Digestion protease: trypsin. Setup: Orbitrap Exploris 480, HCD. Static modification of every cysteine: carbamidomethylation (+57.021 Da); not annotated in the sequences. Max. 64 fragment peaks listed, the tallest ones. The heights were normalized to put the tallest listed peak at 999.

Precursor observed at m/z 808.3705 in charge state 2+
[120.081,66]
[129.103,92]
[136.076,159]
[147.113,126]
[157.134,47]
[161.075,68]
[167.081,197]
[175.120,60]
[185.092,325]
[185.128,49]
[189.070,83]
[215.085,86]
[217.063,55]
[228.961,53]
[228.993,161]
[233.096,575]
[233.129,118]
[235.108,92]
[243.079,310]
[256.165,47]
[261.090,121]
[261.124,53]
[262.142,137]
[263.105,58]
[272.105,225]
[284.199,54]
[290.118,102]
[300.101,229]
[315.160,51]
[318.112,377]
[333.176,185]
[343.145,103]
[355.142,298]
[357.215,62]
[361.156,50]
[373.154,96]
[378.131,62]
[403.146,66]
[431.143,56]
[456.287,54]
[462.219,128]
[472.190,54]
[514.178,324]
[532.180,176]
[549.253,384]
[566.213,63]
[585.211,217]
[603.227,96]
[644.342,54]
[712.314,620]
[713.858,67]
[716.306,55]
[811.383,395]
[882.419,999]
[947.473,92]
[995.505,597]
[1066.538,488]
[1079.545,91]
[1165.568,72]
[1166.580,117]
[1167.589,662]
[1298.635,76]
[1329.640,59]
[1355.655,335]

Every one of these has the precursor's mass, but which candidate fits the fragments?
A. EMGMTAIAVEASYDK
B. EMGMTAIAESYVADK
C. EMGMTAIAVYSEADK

C, sequence EMGMTAIAVYSEADK.

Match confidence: secure, 99%
Identified fragments: y1-18 (129.103); imm. Y (136.076); y1 (147.113); int. AI-28 (157.134); int. MG-28 (161.075); int. AI (185.128); int. MG (189.070); a2 (233.096); b2-18 (243.079); int. AIA (256.165); b2 (261.090); y2 (262.142); int. IAV (284.199); a3 (290.118); b3-18 (300.101); b3 (318.112); y3 (333.176); int. TAIA (357.215); int. GMTA (361.156); int. SEAD (403.146); b4-18 (431.143); y4 (462.219); y5 (549.253); b6-18 (603.227); y6 (712.314); b7-18 (716.306); y7 (811.383); y8 (882.419); y9 (995.505); y10 (1066.538); y11 (1167.589); y12 (1298.635); y13 (1355.655)